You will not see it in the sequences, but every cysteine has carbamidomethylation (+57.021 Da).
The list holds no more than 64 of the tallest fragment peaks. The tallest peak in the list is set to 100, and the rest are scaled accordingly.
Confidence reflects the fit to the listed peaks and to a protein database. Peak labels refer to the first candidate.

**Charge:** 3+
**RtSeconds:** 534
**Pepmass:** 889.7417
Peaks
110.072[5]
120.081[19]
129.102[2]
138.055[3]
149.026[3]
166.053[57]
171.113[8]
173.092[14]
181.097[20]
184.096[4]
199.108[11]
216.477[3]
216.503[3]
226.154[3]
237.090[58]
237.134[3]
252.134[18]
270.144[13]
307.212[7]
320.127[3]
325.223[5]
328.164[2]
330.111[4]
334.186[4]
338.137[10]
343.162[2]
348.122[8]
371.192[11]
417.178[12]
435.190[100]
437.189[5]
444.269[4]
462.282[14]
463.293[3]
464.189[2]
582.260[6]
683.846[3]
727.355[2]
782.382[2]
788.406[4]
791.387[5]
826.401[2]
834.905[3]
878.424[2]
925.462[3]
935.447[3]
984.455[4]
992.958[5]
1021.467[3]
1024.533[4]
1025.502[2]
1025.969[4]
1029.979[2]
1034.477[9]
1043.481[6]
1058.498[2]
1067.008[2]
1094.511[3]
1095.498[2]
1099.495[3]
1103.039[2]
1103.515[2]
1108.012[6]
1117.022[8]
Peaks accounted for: imm(H) at 110.072; imm(F) at 120.081; y1 at 166.053; internal PT-CO at 171.113; y2-CH4SO at 173.092; internal PT-H2O at 181.097; internal PT at 199.108; b2 at 226.154; y2 at 237.090; internal VH at 237.134; internal PTA-H2O at 252.134; internal PTA at 270.144; b3-H2O at 307.212; y3-H2O at 320.127; b3 at 325.223; internal PVH at 334.186; y3 at 338.137; internal NK(succ) at 343.162; y4-CH4SO at 371.192; y4-H2O at 417.178; y4 at 435.190; b4-H2O at 444.269; b4 at 462.282; internal HPND at 464.189; y5 at 582.260; b11++ at 683.846; b12++ at 727.355; b13-H2O++ at 782.382; b7 at 788.406; b13++ at 791.387; b14-NH3++ at 826.401; b14++ at 834.905; b15++ at 878.424; b8 at 925.462; b16++ at 935.447; b17++ at 992.958; b9 at 1024.533; b18-H2O++ at 1034.477; b18++ at 1043.481; b19-H2O++ at 1108.012; b19++ at 1117.022
Best match: KPVHPNDHVNK(succ)SQSSNDTFPTAM(ox) (confidence 0.90)
Chemical formula: C112H171N33O41S | Precursor mass error: +0.1 ppm | Intensity explained: 87% | Source protein: Fumarate hydratase, mitochondrial (Fh, P97807) | Residues: 170-192 | Taxon: Mus musculus | Neutral mass: 2666.203 Da | Stretches of unproven order: K1-P2, P5-D7, N10-K11

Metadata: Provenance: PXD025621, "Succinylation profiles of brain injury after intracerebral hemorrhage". Sample source (organism): Mus musculus. Brain tissue lysed in urea buffer with nicotinamide and trichostatin A, trypsin-digested, succinyllysine peptides enriched with antibody beads, C18 ZipTip desalting; EASY-nLC 1200 reverse-phase gradient, Q Exactive HF(-X) data-dependent HCD, label-free quantification. Conditions of this sample: strain: C57BL/6; material: brain tissue; treatment: sham (saline injection); time: 3 days after surgery; extract: succinyllysine-enriched peptides. Proteolysis was carried out with trypsin. The instrument was Q Exactive HF, and the fragmentation method was HCD.